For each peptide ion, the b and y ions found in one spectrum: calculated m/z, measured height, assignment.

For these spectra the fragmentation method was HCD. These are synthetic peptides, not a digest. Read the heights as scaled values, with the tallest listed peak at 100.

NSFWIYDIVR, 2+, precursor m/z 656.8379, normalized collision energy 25
175.119 5 y1
202.082 30 b2
274.187 5 y2
349.151 68 b3
387.271 8 y3
389.727 1 y6 2+
482.766 6 y7 2+
502.298 15 y4
535.230 23 b4
556.300 11 y8 2+
599.816 1 y9 2+
648.314 13 b5
665.362 82 y5
778.446 86 y6
811.377 1 b6
926.404 1 b7
964.525 100 y7
1039.488 1 b8
1111.594 28 y8
1138.557 1 b9
1198.625 2 y9

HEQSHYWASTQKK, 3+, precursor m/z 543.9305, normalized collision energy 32
147.113 37 y1
267.109 17 b2
275.208 32 y2
310.133 88 b5 2+
391.664 54 b6 2+
482.199 12 b4
484.704 31 b7 2+
506.267 11 y8 2+
520.223 49 b8 2+
591.346 32 y5
619.258 84 b5
662.383 100 y6
746.863 34 y12 2+
782.322 15 b6
848.462 100 y7
1011.526 18 y8

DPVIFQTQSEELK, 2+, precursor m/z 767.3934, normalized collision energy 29
147.113 4 y1
213.087 21 b2
260.197 5 y2
312.155 100 b3
389.239 4 y3
425.239 29 b4
481.743 1 y8 2+
518.282 3 y4
555.277 2 y9 2+
572.308 8 b5
605.314 7 y5
611.819 1 y10 2+
661.354 1 y11 2+
700.366 3 b6
709.880 3 y12 2+
733.373 6 y6
801.414 2 b7
834.420 18 y7
929.473 1 b8
962.479 17 y8
1016.505 1 b9
1109.547 65 y9
1145.547 1 b10
1222.631 27 y10
1274.590 1 b11
1321.700 4 y11
1387.674 1 b12

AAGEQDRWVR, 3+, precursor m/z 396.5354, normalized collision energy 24
143.081 7 b2
175.119 2 y1
200.103 1 b3
274.187 1 y2
308.688 4 y4 2+
329.146 1 b4
366.201 1 y5 2+
430.230 4 y6 2+
460.267 1 y3
494.752 3 y7 2+
523.262 100 y8 2+
558.781 41 y9 2+
616.368 1 y4

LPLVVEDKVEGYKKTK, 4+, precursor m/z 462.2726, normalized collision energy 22
147.113 1 y1
211.144 10 b2
248.160 1 y2
252.679 1 y4 2+
324.228 1 b3
360.885 2 y9 3+
362.721 2 y6 2+
376.255 1 y3
399.228 11 y10 3+
423.297 1 b4
427.243 1 y7 2+
447.768 1 b8 2+
475.265 4 y12 3+
476.777 2 y8 2+
504.350 1 y4
508.287 6 y13 3+
522.365 1 b5
540.824 1 y9 2+
545.982 28 y14 3+
561.824 1 b10 2+
567.326 1 b15 3+
578.333 100 y15 3+
590.335 1 b11 2+
598.338 2 y10 2+
651.408 1 b6
662.859 3 y11 2+
712.393 10 y12 2+
724.435 1 y6
761.927 8 y13 2+
818.469 2 y14 2+
853.478 1 y7

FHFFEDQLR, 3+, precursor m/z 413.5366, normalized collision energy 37
175.119 38 y1
285.135 100 b2
288.203 28 y2
404.203 4 y6 2+
416.262 20 y3
432.203 66 b3
531.289 15 y4
579.271 3 b4
660.331 2 y5
823.341 1 b6

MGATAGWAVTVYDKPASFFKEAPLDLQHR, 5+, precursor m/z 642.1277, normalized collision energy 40
175.119 52 y1
185.112 3 y4 3+
189.069 66 b2
260.106 29 b3
277.164 5 y4 2+
312.178 23 y2
334.677 3 y5 2+
361.154 7 b4
432.191 3 b5
439.746 19 y7 2+
440.236 32 y3
475.264 6 y8 2+
489.213 4 b6
553.320 66 y4
603.833 4 y10 2+
668.347 26 y5
675.292 4 b7
677.367 4 y11 2+
710.356 3 b20 3+
746.329 5 b8
750.902 2 y12 2+
781.432 12 y6
794.418 4 y13 2+
809.400 5 b23 3+
810.398 3 b16 2+
878.462 100 y15 2+
878.484 100 y7
942.510 7 y16 2+
949.521 34 y8
1000.023 3 y17 2+
1078.564 29 y9
1081.555 8 y18 2+
1181.613 4 y20 2+
1206.659 12 y10
1353.727 10 y11
1755.918 5 y15

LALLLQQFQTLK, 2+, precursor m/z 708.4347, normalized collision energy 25
147.113 38 y1
185.128 42 b2
298.213 72 b3
361.245 26 y3
411.297 66 b4
524.381 29 b5
616.374 35 y10 2+
764.430 48 y6
892.489 79 y7
1005.573 100 y8
1118.657 46 y9
1231.741 25 y10

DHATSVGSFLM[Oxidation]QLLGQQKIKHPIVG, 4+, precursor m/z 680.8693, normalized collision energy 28
175.108 19 y2
253.093 19 b2
324.130 8 b3
334.654 3 b7 2+
378.170 5 b8 2+
385.245 15 y4
425.178 6 b4
451.704 13 b9 2+
508.246 20 b10 2+
512.210 8 b5
522.303 6 y5
569.331 26 y15 3+
574.351 4 y10 2+
581.763 20 b11 2+
602.862 31 y11 2+
607.026 28 y16 3+
611.278 11 b6
645.793 10 b12 2+
650.398 3 y6
653.332 8 b18 3+
656.048 11 y17 3+
659.404 60 y12 2+
668.300 17 b7
702.335 8 b13 2+
704.066 6 y19 3+
715.946 35 y13 2+
755.332 32 b8
779.411 11 b21 3+
779.975 73 y14 2+
799.782 3 y22 3+
823.461 6 y23 3+
849.456 20 b23 3+
853.493 100 y15 2+
902.400 36 b9
910.035 34 y16 2+
983.569 6 y17 2+
1015.484 14 b10
1027.085 3 y18 2+
1055.596 8 y19 2+